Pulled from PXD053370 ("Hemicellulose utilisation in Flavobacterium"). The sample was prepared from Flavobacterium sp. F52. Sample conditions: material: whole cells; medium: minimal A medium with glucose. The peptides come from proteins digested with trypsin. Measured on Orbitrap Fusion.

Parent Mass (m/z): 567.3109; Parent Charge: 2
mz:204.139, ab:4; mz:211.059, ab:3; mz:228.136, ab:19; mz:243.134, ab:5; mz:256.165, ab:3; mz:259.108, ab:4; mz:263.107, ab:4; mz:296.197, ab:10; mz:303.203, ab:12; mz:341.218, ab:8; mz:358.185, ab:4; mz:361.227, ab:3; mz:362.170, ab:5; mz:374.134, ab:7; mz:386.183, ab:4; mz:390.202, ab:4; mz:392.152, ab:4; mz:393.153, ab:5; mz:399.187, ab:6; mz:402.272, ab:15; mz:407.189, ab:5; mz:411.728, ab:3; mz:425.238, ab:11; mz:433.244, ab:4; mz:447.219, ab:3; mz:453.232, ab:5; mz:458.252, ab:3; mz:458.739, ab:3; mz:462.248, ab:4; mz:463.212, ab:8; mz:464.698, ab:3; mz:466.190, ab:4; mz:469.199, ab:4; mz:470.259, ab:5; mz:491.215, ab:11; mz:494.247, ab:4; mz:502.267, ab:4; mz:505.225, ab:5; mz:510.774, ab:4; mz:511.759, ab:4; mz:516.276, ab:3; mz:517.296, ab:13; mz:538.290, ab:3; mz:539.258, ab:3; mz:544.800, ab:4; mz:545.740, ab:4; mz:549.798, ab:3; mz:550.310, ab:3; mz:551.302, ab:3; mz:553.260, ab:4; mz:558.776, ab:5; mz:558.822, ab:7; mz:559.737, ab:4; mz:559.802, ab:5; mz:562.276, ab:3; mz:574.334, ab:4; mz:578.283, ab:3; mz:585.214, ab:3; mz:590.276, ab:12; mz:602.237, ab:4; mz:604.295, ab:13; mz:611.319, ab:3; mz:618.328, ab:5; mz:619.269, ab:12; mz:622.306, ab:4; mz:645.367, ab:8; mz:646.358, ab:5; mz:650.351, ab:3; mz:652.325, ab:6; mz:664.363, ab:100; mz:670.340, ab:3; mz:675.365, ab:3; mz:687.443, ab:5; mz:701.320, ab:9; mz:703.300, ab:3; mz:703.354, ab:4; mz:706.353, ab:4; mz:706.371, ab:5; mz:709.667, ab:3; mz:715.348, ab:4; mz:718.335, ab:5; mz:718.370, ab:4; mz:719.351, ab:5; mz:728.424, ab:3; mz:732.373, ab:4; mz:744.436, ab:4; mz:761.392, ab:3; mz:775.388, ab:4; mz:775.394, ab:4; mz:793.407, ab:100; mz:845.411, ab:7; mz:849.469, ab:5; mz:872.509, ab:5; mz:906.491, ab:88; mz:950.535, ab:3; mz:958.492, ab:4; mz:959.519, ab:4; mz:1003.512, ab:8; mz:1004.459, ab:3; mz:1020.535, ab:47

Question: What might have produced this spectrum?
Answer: {"INLEFDVVGK": "very high"}

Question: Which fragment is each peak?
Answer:
mz,ion
793.407,y7
664.363,y6
906.491,y8
1020.535,y9
228.136,b2
402.272,y4
517.296,y5
303.203,y3
491.215,EFDV internal
1003.512,y9-NH3
341.218,b3
646.358,y6-H2O
505.225,LEFD internal
470.259,b4
453.232,b4-NH3
243.134,LE internal
362.170,FDV internal
775.394,y7-H2O
390.202,LEF internal
510.774,y9^2+
256.165,VVG internal